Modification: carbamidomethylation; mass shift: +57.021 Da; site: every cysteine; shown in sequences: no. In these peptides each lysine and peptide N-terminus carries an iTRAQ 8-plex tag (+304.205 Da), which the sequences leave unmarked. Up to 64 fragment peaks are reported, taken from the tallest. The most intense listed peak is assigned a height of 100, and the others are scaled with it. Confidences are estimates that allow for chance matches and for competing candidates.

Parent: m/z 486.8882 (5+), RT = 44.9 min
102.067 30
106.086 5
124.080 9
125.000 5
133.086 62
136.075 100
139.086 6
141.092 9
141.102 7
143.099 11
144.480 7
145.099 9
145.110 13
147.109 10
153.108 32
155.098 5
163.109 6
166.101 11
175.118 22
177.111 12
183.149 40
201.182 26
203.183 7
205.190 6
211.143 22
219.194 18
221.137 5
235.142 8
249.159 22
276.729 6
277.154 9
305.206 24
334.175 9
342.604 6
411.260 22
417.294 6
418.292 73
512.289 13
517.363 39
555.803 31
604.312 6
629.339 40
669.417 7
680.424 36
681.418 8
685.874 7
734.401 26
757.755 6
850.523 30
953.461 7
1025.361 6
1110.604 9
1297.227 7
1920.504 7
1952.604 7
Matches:
1) IVYLGLPLFSSDDVKR - confident, 99%
Error: -4.0 ppm
Cleavages seen: 11 of 15
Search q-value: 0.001
Source protein: ATP-dependent Clp protease proteolytic subunit (clpP, B0JHX9)
Location: 34-49
Observed mass: 2429.405 Da
Peak identities: y1 175.118, y4^2 411.260, y6^2 512.289, y7 1110.604, y7^2 555.803, y8^2 629.339, y9^2 685.874, y10^2 734.401, b1 418.292, b2 517.363, b3 680.424, b5 850.523, int. LP-CO 183.149, int. LP 211.143, int. YL-CO 249.159, int. YL 277.154, int. YLG 334.175, imm. Y 136.075

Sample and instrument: organism=Microcystis aeruginosa. Conditions of this sample: strain: FACHB-905; material: cells; medium: BG-11 with varied phosphorus; time: 7 days; mixed conditions: phosphorus 5.4 mg/L (2 replicates), 0.054 mg/L (3 replicates), 0 mg/L (3 replicates); fraction: SCX fraction 10. The proteins underwent trypsin digestion. Setup: Q Exactive HF, HCD.